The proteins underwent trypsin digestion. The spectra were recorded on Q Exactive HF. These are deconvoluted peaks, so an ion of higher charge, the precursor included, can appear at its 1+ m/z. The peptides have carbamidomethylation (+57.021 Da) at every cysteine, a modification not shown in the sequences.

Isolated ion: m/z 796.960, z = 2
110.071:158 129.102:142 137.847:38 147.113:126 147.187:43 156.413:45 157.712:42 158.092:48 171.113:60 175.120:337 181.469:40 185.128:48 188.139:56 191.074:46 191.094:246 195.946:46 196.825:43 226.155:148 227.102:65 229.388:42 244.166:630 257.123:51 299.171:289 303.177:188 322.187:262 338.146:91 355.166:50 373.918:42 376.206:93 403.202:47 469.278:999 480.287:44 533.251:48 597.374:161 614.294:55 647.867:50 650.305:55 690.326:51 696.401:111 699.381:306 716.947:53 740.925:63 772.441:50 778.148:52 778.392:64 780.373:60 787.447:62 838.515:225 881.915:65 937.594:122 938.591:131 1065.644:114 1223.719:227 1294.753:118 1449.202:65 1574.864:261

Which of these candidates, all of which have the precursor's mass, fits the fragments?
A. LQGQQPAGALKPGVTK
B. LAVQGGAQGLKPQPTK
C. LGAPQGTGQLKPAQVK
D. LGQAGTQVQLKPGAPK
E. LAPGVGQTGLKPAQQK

The peptide is LGQAGTQVQLKPGAPK (D). b and y ions that find a matching peak: 4 for A, 3 for B, 2 for C, 12 for D and 2 for E.

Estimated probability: 0.99
Peak annotations: 469.278 is y5 | 244.166 is y2 | 299.171 is b3 | 1223.719 is y12 | 838.515 is y8 | 597.374 is y6 | 226.155 is y2-H2O | 129.102 is y1-H2O | 938.591 is y9 iso1 | 147.113 is y1 | 937.594 is y9 | 1294.753 is y13 | 1065.644 is y10 | 171.113 is b2 | 257.123 is internal GQA | 647.867 is y13^2+